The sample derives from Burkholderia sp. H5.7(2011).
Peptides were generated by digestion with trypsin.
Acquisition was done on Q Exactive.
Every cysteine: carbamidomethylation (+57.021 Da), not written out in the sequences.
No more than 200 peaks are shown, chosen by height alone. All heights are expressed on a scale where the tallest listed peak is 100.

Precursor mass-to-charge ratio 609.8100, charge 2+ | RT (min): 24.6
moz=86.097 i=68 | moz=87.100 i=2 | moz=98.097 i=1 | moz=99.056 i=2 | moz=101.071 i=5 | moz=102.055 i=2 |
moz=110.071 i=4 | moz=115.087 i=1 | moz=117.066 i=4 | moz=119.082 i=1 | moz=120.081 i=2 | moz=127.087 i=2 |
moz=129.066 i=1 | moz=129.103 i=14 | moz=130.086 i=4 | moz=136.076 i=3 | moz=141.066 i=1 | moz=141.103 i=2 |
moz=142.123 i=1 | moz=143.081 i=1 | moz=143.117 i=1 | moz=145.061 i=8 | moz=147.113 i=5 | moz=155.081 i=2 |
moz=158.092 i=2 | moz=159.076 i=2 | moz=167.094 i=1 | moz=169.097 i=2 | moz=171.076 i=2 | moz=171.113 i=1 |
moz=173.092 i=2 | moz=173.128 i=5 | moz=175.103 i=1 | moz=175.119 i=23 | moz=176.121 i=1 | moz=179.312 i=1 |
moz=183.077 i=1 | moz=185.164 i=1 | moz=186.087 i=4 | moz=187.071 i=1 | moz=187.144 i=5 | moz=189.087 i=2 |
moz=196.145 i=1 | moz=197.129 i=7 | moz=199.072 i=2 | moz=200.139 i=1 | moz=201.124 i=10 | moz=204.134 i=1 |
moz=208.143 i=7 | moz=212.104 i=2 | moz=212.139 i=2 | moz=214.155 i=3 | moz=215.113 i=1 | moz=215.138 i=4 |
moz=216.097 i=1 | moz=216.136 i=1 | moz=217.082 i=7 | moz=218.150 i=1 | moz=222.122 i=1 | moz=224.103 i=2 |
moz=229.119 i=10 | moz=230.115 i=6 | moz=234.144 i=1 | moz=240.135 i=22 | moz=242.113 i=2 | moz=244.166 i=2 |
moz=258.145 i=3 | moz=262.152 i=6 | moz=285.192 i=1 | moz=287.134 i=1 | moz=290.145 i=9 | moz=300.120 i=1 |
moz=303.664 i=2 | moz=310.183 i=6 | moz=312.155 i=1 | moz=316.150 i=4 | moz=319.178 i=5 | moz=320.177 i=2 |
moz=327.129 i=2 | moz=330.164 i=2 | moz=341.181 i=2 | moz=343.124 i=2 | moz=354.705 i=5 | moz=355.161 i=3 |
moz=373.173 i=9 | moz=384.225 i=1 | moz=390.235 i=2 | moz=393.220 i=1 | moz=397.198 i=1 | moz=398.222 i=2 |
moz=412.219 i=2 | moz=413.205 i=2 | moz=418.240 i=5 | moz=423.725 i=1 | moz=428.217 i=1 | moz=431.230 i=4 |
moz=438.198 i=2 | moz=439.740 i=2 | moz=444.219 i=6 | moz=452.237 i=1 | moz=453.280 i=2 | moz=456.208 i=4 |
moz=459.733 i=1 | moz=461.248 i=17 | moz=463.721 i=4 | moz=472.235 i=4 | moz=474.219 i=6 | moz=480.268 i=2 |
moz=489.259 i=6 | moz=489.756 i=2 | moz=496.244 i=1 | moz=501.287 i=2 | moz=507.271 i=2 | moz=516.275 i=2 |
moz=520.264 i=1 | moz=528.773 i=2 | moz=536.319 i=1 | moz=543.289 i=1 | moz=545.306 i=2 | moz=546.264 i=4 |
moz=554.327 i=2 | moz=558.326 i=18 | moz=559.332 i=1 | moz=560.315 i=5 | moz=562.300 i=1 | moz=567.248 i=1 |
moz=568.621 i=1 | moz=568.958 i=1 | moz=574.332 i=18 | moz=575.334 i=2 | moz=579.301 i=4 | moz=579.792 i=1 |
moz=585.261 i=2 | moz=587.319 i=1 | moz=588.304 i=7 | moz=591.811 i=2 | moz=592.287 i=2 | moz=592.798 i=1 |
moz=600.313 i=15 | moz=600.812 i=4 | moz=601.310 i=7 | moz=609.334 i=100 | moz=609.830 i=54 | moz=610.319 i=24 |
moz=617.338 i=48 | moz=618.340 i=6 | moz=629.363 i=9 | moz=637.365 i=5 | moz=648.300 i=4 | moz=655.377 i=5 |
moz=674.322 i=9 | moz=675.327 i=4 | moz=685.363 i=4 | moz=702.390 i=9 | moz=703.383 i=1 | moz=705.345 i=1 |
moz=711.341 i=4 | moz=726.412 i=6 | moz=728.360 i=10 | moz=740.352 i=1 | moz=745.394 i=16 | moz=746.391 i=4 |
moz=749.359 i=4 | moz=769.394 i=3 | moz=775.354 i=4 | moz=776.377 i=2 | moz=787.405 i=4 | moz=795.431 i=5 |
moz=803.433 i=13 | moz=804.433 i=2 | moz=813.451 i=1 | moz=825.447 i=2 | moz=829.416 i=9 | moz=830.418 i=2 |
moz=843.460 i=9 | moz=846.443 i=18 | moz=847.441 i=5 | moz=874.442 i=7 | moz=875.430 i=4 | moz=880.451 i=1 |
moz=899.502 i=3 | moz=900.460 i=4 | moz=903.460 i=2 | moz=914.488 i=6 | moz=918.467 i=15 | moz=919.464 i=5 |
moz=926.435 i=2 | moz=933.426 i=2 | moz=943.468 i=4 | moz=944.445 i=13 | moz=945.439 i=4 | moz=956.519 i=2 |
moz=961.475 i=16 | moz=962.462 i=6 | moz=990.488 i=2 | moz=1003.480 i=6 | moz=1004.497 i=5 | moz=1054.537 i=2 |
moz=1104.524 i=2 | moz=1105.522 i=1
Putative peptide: GSLDTQGVK(carb)DR
Match confidence: fairly confident, 90%
PTMs: carbamylation on K9
Formula: C48H83N17O20
Error: +4.4 ppm
Intensity explained: 39%
Cleavages seen: 9 of 10
Measured neutral mass: 1217.605 Da
Peak identities: 175.12 -> y1 | 290.15 -> y2 | 461.25 -> y3 | 560.32 -> y4 | 617.34 -> y5 | 745.39 -> y6 | 846.44 -> y7 | 423.73 -> y7++ | 961.48 -> y8 | 145.06 -> b2 | 258.15 -> b3 | 373.17 -> b4 | 474.22 -> b5 | 158.09 -> y1-NH3 | 444.22 -> y3-NH3 | 543.29 -> y4-NH3 | 600.31 -> y5-NH3 | 829.42 -> y7-NH3 | 943.47 -> y8-H2O | 944.45 -> y8-NH3 | 472.24 -> y8-H2O++ | 528.77 -> y9-H2O++ | 240.14 -> b3-H2O | 355.16 -> b4-H2O | 456.21 -> b5-H2O | 740.35 -> b8-H2O | 117.07 -> a2 | 173.13 -> internal SL-CO | 186.09 -> internal QG | 189.09 -> internal DT-CO | 199.07 -> internal DT-H2O | 201.12 -> internal SL | 212.10 -> internal TQ-H2O | 217.08 -> internal DT | 229.12 -> internal LD | 230.12 -> internal TQ | 287.13 -> internal K(carb)D | 312.16 -> internal LDT-H2O | 316.15 -> internal SLD | 330.16 -> internal LDT | 86.10 -> imm L/I | 101.07 -> imm Q | 87.10 -> imm L/I isotope | 176.12 -> y1 isotope | 618.34 -> y5 isotope | 746.39 -> y6 isotope | 830.42 -> y7-NH3 isotope | 847.44 -> y7 isotope | 945.44 -> y8-NH3 isotope